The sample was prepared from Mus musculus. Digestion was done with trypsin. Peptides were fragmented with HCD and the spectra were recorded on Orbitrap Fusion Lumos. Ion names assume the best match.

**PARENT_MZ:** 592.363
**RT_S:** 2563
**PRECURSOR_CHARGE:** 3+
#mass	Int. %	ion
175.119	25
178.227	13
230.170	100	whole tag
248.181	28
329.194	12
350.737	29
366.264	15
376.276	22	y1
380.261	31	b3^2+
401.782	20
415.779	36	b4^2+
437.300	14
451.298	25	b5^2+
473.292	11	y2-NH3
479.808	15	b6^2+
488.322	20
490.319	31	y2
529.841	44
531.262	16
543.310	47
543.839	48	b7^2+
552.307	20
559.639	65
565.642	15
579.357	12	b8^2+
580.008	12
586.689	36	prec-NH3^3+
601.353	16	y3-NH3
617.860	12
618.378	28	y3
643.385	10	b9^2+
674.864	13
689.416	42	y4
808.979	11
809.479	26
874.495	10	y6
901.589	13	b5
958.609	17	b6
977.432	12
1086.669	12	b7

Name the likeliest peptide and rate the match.
(+229.16)-K(+229.16)ATAAGQAQNK(+229.16) 0.99

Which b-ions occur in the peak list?
b3, b4, b5, b6, b7, b8 and b9.

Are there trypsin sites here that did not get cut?
Uncut after K1; total 1.

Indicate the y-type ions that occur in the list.
y1, y2, y3, y4 and y6.

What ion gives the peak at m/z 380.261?
For m/z 380.261, the assignment is b3^2+: the first 3 residues (KAT), charge 2+.